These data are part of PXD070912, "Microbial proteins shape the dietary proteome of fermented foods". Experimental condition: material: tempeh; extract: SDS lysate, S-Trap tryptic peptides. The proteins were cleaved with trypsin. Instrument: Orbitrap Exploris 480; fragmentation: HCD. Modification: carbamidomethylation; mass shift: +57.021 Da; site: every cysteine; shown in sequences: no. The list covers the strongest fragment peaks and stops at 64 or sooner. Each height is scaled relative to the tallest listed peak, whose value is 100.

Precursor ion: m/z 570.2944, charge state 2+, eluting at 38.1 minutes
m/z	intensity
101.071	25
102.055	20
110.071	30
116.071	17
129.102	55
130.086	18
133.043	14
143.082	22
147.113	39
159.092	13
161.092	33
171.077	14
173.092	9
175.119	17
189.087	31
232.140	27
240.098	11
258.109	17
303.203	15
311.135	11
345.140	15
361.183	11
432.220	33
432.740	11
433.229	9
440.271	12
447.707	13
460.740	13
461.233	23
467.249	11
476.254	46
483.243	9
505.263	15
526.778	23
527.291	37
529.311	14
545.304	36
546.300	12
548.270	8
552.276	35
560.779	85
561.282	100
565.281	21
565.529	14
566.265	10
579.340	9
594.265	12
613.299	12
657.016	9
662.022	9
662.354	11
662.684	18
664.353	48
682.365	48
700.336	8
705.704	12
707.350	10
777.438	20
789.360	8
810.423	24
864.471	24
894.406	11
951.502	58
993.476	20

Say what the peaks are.
y1 at 147.11, y3 at 303.20, y5 at 527.29, y6 at 664.35, y7 at 777.44, y8 at 864.47, y8++ at 432.74, y9 at 951.50, y9++ at 476.25, y10++ at 526.78, b2 at 189.09, b6 at 613.30, b9 at 894.41, b9++ at 447.71, b10 at 993.48, y1-H2O at 129.10, y1-NH3 at 130.09, y9-H2O++ at 467.25, b2-H2O at 171.08, b3-H2O at 258.11, b4-H2O at 345.14, a2 at 161.09, immonium H at 110.07

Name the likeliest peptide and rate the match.
STSSLHSHGVK
Probability: 99%
Could also be: -